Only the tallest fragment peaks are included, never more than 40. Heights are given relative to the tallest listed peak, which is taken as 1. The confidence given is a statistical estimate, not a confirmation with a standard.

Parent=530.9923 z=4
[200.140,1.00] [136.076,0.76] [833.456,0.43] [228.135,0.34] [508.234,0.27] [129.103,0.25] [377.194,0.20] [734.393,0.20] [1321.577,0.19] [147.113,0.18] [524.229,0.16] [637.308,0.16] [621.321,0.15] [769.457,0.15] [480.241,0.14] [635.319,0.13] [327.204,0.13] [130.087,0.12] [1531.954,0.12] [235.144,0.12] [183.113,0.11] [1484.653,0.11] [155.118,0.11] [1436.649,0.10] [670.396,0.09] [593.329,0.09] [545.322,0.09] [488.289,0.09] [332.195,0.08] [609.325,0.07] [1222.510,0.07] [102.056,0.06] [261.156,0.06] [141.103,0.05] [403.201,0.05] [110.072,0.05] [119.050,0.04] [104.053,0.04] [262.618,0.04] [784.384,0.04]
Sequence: RYGM[Oxidation]IYVDRDNEGNGSMK
Chance of being right: 75%
Not ruled out: RYGMIYVDRDNEGNGSM[Oxidation]K 15%
The doubt is over which residue is modified.
Source protein: Aryl-phospho-beta-D-glucosidase BglA (bglA, P42973); Residues: 441-458; Neutral mass: 2119.940 Da
Annotated peaks, assuming the first:
[200.140,1.00][n/a] [136.076,0.76][Imm-Y] [833.456,0.43][n/a] [228.135,0.34][n/a] [508.234,0.27][n/a] [129.103,0.25][y1-H2O] [377.194,0.20][b3] [734.393,0.20][n/a] [1321.577,0.19][y12] [147.113,0.18][y1] [524.229,0.16][b4] [637.308,0.16][b5] [621.321,0.15][n/a] [769.457,0.15][n/a] [480.241,0.14][n/a] [635.319,0.13][n/a] [327.204,0.13][n/a] [130.087,0.12][y1-NH3] [1531.954,0.12][n/a] [235.144,0.12][n/a] [183.113,0.11][n/a] [1484.653,0.11][y13] [155.118,0.11][n/a] [1436.649,0.10][n/a] [670.396,0.09][n/a] [593.329,0.09][n/a] [545.322,0.09][n/a] [488.289,0.09][n/a] [332.195,0.08][n/a] [609.325,0.07][n/a] [1222.510,0.07][y11] [102.056,0.06][Imm-E] [261.156,0.06][n/a] [141.103,0.05][n/a] [403.201,0.05][n/a] [110.072,0.05][n/a] [119.050,0.04][n/a] [104.053,0.04][Imm-M] [262.618,0.04][b4 2+] [784.384,0.04][n/a]

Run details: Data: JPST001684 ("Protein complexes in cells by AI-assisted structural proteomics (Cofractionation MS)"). Sample from Bacillus subtilis subsp. subtilis str. 168. Sample details: strain: 168. enzyme=trypsin. Spectra from Q Exactive.